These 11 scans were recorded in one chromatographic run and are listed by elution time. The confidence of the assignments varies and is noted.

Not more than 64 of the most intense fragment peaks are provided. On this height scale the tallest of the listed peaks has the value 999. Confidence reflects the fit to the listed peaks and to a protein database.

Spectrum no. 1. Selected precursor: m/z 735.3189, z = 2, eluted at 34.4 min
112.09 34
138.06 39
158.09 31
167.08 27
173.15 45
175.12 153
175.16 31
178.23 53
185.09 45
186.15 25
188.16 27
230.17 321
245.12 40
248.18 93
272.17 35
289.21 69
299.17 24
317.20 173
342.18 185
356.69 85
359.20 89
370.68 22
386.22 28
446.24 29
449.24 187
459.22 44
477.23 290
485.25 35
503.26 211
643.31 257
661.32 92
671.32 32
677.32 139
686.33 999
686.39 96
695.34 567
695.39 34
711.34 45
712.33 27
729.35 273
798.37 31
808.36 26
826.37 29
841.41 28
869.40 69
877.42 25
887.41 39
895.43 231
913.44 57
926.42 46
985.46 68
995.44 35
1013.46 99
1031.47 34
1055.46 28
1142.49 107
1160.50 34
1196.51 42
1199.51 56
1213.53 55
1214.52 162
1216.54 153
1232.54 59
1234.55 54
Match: (+229.16)-SC(+57.02)PS(+79.97)PEGSPSR
Confidence in the match: 99%
Molecular formula: C53[13C]4H94N16[15N]O24PS
Explained intensity: 62%
Peak annotations:
| m/z | ion |
|---|---|
| 686.33 | parent-H3PO4++ |
| 230.17 | whole tag |
| 477.23 | b2 |
| 729.35 | y7 |
| 643.31 | b4-H3PO4 |
| 895.43 | y9-H3PO4 |
| 503.26 | y5 |
| 449.24 | a2 |
| 342.18 | y3-NH3 |
| 317.20 | b1 |
| 175.12 | y1 |
| 1013.46 | b8-H3PO4 |
| 359.20 | y3 |
| 869.40 | b6-H3PO4 |
| 289.21 | a1 |
| 926.42 | b7-H3PO4 |
| 185.09 | internal-SP |
| 711.34 | y7-H2O |
| 459.22 | b2-H2O |
| 245.12 | y2-NH3 |
| 485.25 | y5-H2O |
| 112.09 | imm. R-NH3 |
| 158.09 | y1-NH3 |
| 798.37 | y8-H3PO4 |
| 446.24 | y4 |
| 1055.46 | y10-H3PO4 |
| 167.08 | internal-SP-H2O |
| 712.33 | y7-NH3 |

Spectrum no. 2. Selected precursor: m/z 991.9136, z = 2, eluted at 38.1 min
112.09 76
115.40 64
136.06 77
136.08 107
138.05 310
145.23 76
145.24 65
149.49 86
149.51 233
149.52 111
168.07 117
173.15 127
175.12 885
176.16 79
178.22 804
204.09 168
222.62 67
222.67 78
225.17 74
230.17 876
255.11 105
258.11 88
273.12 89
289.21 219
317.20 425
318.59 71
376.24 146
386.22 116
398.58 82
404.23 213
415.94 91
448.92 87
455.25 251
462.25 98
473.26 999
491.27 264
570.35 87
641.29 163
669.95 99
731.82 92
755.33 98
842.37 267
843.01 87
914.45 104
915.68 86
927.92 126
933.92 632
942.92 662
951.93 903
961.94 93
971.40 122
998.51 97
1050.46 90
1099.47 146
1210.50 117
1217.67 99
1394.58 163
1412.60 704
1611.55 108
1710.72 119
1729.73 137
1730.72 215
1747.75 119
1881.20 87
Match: (+229.16)-SSS(+79.97)PSEQESNSTYDR
Confidence in the match: 65%
Also possible: (+229.16)-SSSPS(+79.97)EQESNSTYDR (prob. 35%)
Peak annotations (first sequence):
| m/z | ion |
|---|---|
| 473.26 | b3-H3PO4 |
| 175.12 | y1 |
| 230.17 | whole tag |
| 1412.60 | y12 |
| 942.92 | parent-H3PO4++ |
| 317.20 | b1 |
| 842.37 | y7 |
| 289.21 | a1 |
| 404.23 | b2 |
| 1394.58 | y12-H2O |
| 641.29 | y5 |
| 376.24 | a2 |
| 1099.47 | y9 |
| 971.40 | y8 |
| 1710.72 | b14-H3PO4 |
| 386.22 | b2-H2O |
| 136.08 | imm. Y |
| 914.45 | b7-H3PO4 |
| 273.12 | y2-NH3 |
| 258.11 | internal-EQ |
| 112.09 | imm. R-NH3 |

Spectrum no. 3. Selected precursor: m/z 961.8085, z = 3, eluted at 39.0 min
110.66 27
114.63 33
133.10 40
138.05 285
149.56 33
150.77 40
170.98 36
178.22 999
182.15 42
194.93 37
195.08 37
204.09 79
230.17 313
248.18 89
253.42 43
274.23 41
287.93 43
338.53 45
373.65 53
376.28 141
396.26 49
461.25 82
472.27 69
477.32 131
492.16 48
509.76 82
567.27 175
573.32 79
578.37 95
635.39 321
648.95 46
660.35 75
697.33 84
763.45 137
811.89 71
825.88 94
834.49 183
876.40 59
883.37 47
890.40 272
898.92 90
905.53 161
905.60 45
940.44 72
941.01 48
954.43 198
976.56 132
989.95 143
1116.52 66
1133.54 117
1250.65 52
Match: (+229.16)-QNTSSRDDSNSTQEQAAAQGTTK(+229.16)
Confidence in the match: 99%
Molecular formula: C108[13C]8H193N35[15N]2O48
Explained intensity: 52%
Peak annotations:
| m/z | ion |
|---|---|
| 635.39 | y4 |
| 230.17 | whole tag |
| 890.40 | b14++ |
| 954.43 | b15++ |
| 834.49 | y6 |
| 567.27 | b8++ |
| 905.53 | y7 |
| 989.95 | b16++ |
| 376.28 | y1 |
| 763.45 | y5 |
| 976.56 | y8 |
| 477.32 | y2 |
| 1133.54 | b8 |
| 578.37 | y3 |
| 825.88 | b13++ |
| 509.76 | b7++ |
| 573.32 | b3 |
| 660.35 | b4 |
| 472.27 | b2 |
| 1116.52 | b8-NH3 |

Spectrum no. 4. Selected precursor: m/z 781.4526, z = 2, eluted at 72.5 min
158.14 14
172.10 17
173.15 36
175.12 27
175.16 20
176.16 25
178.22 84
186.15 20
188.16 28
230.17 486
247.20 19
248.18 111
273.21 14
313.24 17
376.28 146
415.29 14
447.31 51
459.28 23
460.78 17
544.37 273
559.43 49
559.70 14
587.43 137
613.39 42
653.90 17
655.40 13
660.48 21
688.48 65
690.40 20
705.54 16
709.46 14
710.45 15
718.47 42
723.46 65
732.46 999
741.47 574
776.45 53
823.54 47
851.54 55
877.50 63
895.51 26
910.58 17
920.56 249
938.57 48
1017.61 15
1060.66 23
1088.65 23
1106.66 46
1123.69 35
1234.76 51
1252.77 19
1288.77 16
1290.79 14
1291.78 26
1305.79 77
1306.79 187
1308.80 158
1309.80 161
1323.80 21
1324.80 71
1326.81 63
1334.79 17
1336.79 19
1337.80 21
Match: (+229.16)-K(+229.16)TYS(+79.97)PAK(+229.16)
Confidence in the match: 99%
Molecular formula: C60[13C]12H120N12[15N]3O20P
Explained intensity: 54%
Peak annotations:
| m/z | ion |
|---|---|
| 732.46 | parent-H3PO4++ |
| 230.17 | whole tag |
| 544.37 | y3 |
| 920.56 | b4-H3PO4 |
| 376.28 | y1 |
| 587.43 | b1 |
| 688.48 | b2 |
| 877.50 | y6-H3PO4 |
| 851.54 | b3 |
| 776.45 | y5-H3PO4 |
| 447.31 | y2 |
| 559.43 | a1 |
| 823.54 | a3 |
| 613.39 | y4-H3PO4 |
| 1088.65 | b6-H3PO4 |
| 660.48 | a2 |
| 460.78 | b4-H3PO4++ |
| 1017.61 | b5-H3PO4 |

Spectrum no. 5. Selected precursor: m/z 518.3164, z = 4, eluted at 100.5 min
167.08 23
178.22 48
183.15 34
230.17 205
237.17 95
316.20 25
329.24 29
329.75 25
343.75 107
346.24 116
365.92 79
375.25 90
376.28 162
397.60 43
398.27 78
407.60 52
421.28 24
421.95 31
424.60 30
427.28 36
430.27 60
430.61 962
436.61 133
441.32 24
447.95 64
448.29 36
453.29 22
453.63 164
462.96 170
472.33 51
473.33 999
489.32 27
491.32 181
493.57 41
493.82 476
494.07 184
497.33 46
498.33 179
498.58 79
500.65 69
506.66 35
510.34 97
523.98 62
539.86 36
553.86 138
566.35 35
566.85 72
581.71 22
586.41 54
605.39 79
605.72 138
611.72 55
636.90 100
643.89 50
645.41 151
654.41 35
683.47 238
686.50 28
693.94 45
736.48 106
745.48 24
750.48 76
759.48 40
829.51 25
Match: (+229.16)-VK(+229.16)PPRS(+79.97)PSPLPK(+229.16)
Confidence in the match: 50%
Also possible: (+229.16)-VK(+229.16)PPRSPS(+79.97)PLPK(+229.16) (prob. 45%)
Peak annotations (first sequence):
| m/z | ion |
|---|---|
| 473.33 | y2 |
| 493.82 | parent-H3PO4++++ |
| 683.47 | y4 |
| 230.17 | whole tag |
| 494.07 | parent-H3PO4++++ M+1 |
| 376.28 | y1 |
| 645.41 | b8-H3PO4++ |
| 346.24 | b5+++ |
| 343.75 | b2++ |
| 510.34 | b5-NH3++ |
| 237.17 | y2++ |
| 750.48 | b10-H3PO4++ |
| 586.41 | y3 |
| 643.89 | y10-H3PO4++ |
| 693.94 | b9-H3PO4++ |
| 329.24 | b1 |
| 686.50 | b2 |

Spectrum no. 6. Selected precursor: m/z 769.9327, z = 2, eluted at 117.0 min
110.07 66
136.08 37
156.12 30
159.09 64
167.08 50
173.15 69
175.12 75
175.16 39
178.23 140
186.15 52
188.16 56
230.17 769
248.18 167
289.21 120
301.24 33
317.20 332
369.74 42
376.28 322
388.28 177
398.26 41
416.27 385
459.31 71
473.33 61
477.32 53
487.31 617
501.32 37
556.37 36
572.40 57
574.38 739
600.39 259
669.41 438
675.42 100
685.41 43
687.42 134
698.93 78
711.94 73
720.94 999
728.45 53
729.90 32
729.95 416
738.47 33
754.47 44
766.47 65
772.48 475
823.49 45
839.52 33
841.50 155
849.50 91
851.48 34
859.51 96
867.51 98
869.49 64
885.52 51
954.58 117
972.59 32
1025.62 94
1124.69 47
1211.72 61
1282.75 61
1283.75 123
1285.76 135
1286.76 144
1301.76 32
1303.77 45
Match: (+229.16)-SVALS(+79.97)PTPTK(+229.16)
Confidence in the match: 99%
Molecular formula: C60[13C]8H118N13[15N]2O22P
Explained intensity: 69%
Peak annotations:
| m/z | ion |
|---|---|
| 720.94 | parent-H3PO4++ |
| 230.17 | whole tag |
| 574.38 | y3 |
| 487.31 | b3 |
| 772.48 | y5 |
| 669.41 | b5-H3PO4 |
| 416.27 | b2 |
| 317.20 | b1 |
| 376.28 | y1 |
| 600.39 | b4 |
| 388.28 | a2 |
| 841.50 | y6-H3PO4 |
| 289.21 | a1 |
| 954.58 | y7-H3PO4 |
| 675.42 | y4 |
| 867.51 | b7-H3PO4 |
| 1025.62 | y8-H3PO4 |
| 459.31 | a3 |
| 766.47 | b6-H3PO4 |
| 572.40 | a4 |
| 477.32 | y2 |
| 1124.69 | y9-H3PO4 |
| 754.47 | y5-H2O |
| 398.26 | b2-H2O |
| 556.37 | y3-H2O |

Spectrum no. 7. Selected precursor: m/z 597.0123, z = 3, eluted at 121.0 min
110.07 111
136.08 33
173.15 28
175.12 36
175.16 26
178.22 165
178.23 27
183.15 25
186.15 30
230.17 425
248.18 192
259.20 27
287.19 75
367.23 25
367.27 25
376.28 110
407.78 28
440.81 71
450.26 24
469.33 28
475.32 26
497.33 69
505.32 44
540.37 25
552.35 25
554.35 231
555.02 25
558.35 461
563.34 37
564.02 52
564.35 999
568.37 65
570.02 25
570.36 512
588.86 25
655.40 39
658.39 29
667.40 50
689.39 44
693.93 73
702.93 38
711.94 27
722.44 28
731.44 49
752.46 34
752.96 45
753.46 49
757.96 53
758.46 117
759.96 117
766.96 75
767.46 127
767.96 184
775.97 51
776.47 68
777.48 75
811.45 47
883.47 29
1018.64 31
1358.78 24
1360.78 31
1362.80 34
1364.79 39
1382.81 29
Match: (+229.16)-GPLASSS(+79.97)FK(+229.16)K(+229.16)
Confidence in the match: 90%
Also possible: (+229.16)-GPLASS(+79.97)SFK(+229.16)K(+229.16) (prob. 10%)
Molecular formula: C70[13C]12H137N15[15N]3O23P
Explained intensity: 36%
Peak annotations (first sequence):
| m/z | ion |
|---|---|
| 564.35 | parent-H3PO4+++ |
| 230.17 | whole tag |
| 376.28 | y1 |
| 287.19 | b1 |
| 440.81 | y3++ |
| 497.33 | b3 |
| 568.37 | b4 |
| 811.45 | b7-H3PO4 |
| 655.40 | b5 |
| 702.93 | y9-H3PO4++ |
| 658.39 | b9-H3PO4++ |
| 469.33 | a3 |
| 259.20 | a1 |
| 475.32 | y4-H3PO4++ |
| 540.37 | a4 |
| 367.27 | y2++ |

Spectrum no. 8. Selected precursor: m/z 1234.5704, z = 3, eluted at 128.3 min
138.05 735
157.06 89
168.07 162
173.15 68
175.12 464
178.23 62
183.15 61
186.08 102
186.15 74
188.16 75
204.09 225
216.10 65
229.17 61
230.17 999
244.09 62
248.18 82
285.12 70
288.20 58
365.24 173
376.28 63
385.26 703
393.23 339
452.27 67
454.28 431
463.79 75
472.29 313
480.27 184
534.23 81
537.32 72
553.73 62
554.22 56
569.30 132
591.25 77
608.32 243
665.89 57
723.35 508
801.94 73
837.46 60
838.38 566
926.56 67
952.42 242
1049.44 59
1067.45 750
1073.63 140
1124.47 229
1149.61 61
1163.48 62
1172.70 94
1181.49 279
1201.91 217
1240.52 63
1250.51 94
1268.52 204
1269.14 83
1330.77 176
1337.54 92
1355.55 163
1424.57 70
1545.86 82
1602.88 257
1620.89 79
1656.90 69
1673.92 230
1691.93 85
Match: (+229.16)-YSQDDNDGGSSSSGASSVAGSQGTVFK(+229.16)DS(+79.97)PLR
Confidence in the match: 99%
Molecular formula: C144[13C]8H240N41[15N]2O62P
Explained intensity: 76%
Peak annotations:
| m/z | ion |
|---|---|
| 230.17 | whole tag |
| 1067.45 | b7 |
| 385.26 | y3 |
| 838.38 | b5 |
| 723.35 | b4 |
| 175.12 | y1 |
| 454.28 | y4-H3PO4 |
| 393.23 | b1 |
| 1181.49 | b9 |
| 1602.88 | y13-H3PO4 |
| 608.32 | b3 |
| 952.42 | b6 |
| 1673.92 | y14-H3PO4 |
| 1124.47 | b8 |
| 1201.91 | parent-H3PO4+++ |
| 1268.52 | b10 |
| 480.27 | b2 |
| 1330.77 | y10-H3PO4 |
| 365.24 | a1 |
| 1355.55 | b11 |
| 1073.63 | y7-H3PO4 |
| 569.30 | y5-H3PO4 |
| 1172.70 | y8-H3PO4 |
| 1250.51 | b10-H2O |
| 1337.54 | b11-H2O |
| 1269.14 | y25-H3PO4++ |
| 1545.86 | y12-H3PO4 |
| 463.79 | y6-H3PO4++ |
| 801.94 | y13-H3PO4++ |
| 537.32 | y7-H3PO4++ |
| 1424.57 | b12-H2O |
| 452.27 | a2 |
| 926.56 | y6-H3PO4 |
| 216.10 | internal-SQ |
| 1240.52 | a10 |
| 1163.48 | b9-H2O |
| 244.09 | internal-QD |
| 837.46 | y14-H3PO4++ |
| 1049.44 | b7-H2O |
| 288.20 | y2 |
| 665.89 | y10-H3PO4++ |

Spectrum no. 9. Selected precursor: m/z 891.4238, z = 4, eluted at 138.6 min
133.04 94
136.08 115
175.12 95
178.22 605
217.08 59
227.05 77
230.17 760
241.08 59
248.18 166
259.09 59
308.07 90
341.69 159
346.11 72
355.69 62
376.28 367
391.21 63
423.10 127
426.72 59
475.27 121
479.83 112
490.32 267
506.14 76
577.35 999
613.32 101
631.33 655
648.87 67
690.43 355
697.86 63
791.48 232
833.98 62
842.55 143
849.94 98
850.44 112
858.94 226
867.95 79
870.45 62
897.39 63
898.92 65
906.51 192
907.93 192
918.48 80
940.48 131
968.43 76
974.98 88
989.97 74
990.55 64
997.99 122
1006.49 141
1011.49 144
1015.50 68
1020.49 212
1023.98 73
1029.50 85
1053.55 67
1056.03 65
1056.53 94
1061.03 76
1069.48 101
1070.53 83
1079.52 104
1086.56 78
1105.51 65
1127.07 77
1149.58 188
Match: (+229.16)-GTSSS(+79.97)PAASK(+229.16)GTEDYC(+57.02)VIC(+57.02)M(+15.99)DTISNK(+229.16)
Confidence in the match: 60%
Also possible: (+229.16)-GTSS(+79.97)SPAASK(+229.16)GTEDYC(+57.02)VIC(+57.02)M(+15.99)DTISNK(+229.16) (prob. 35%)
Peak annotations (first sequence):
| m/z | ion |
|---|---|
| 577.35 | y3 |
| 230.17 | whole tag |
| 631.33 | b5-H3PO4 |
| 376.28 | y1 |
| 690.43 | y4 |
| 490.32 | y2 |
| 791.48 | y5 |
| 858.94 | b14-H3PO4++ |
| 1020.49 | b16-H3PO4++ |
| 907.93 | b14++ |
| 906.51 | y6 |
| 1149.58 | y8-CH4SO |
| 940.48 | b15-H3PO4++ |
| 423.10 | internal-C(+57.02)M(+15.99)D |
| 475.27 | b3 |
| 136.08 | imm. Y |
| 1069.48 | b16++ |
| 133.04 | imm. C(cam) |
| 308.07 | internal-C(+57.02)M(+15.99) |
| 968.43 | b8 |
| 1053.55 | y7 |
| 898.92 | b14-H2O++ |
| 897.39 | b7 |
| 697.86 | b10-H2O++ |
| 870.45 | b8-H3PO4 |
| 217.08 | internal-DT |

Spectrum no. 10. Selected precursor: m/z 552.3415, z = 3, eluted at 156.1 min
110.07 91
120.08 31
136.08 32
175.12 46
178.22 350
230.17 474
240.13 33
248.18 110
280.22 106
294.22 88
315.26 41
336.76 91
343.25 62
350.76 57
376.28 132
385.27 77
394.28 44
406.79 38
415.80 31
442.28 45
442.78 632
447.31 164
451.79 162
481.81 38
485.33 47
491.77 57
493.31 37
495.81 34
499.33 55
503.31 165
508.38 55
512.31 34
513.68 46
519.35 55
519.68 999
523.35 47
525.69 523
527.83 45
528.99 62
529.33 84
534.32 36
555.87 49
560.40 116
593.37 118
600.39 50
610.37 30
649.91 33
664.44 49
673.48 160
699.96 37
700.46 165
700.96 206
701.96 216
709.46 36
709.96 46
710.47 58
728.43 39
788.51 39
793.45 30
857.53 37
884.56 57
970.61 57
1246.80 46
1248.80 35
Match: (+229.16)-K(+229.16)IS(+79.97)DILAK(+229.16)
Confidence in the match: 99%
Molecular formula: C64[13C]12H135N13[15N]3O21P
Explained intensity: 46%
Peak annotations:
| m/z | ion |
|---|---|
| 519.68 | parent-H3PO4+++ |
| 442.78 | b4-H3PO4++ |
| 230.17 | whole tag |
| 447.31 | y2 |
| 673.48 | y4 |
| 376.28 | y1 |
| 560.40 | y3 |
| 294.22 | b1++ |
| 385.27 | b3-H3PO4++ |
| 350.76 | b2++ |
| 970.61 | y7-H3PO4 |
| 884.56 | b4-H3PO4 |
| 491.77 | b4++ |
| 499.33 | b5-H3PO4++ |
| 555.87 | b6-H3PO4++ |
| 788.51 | y5 |
| 857.53 | y6-H3PO4 |

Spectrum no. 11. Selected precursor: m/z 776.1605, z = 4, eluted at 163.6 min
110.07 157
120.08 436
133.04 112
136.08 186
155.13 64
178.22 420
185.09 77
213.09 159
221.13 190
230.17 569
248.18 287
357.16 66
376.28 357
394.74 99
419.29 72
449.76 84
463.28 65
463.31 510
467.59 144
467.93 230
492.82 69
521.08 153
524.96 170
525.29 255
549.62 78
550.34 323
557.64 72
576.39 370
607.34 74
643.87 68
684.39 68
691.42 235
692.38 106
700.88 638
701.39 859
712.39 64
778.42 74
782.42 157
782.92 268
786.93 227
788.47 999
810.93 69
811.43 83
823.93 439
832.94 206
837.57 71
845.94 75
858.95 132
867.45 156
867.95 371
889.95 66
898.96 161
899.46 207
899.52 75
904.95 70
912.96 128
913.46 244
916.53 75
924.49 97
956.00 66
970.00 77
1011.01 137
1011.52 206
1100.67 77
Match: (+229.16)-IK(+229.16)HFDGEDYTC(+57.02)ITFQPDLSK(+229.16)
Confidence in the match: 99%
Molecular formula: C132[13C]12H220N29[15N]3O41S
Explained intensity: 67%
Peak annotations:
| m/z | ion |
|---|---|
| 788.47 | y5 |
| 701.39 | b8++ M+1 |
| 700.88 | b8++ |
| 230.17 | whole tag |
| 463.31 | y2 |
| 823.93 | b10-H2O++ |
| 120.08 | imm. F |
| 576.39 | y3 |
| 376.28 | y1 |
| 550.34 | b5++ |
| 782.92 | b9++ M+1 |
| 913.46 | b11++ M+1 |
| 691.42 | y4 |
| 467.93 | b8+++ M+1 |
| 832.94 | b10++ |
| 1011.52 | b13-NH3++ |
| 136.08 | imm. Y |
| 213.09 | internal-PD |
| 110.07 | imm. H |
| 782.42 | b9++ |
| 467.59 | b8+++ |
| 1011.01 | b13-H2O++ |
| 912.96 | b11++ |
| 133.04 | imm. C(cam) |
| 394.74 | y5++ |
| 449.76 | y6-H2O++ |
| 185.09 | internal-PD-CO |
| 916.53 | y6 |
| 419.29 | b3++ |
| 837.57 | b3 |
| 492.82 | b4++ |

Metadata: The material is from Mus musculus. Lysis, trypsin digestion, TMT labelling, pooling, Fe-NTA phosphopeptide enrichment; nanoLC C18 180 min gradient on Orbitrap Fusion Lumos, DDA with HCD MS2 in Orbitrap. The sample: strain: mouse embryonic fibroblasts; material: cells; medium: 25 mM glucose medium; extract: Fe-NTA phosphopeptide enrichment; mixed genotypes: IRE1 knockout and IRE1 knockout with IRE1-HA re-expression. Peptides were produced with trypsin as the protease. The measurements used Orbitrap Fusion Lumos as the mass spectrometer and HCD for fragmentation.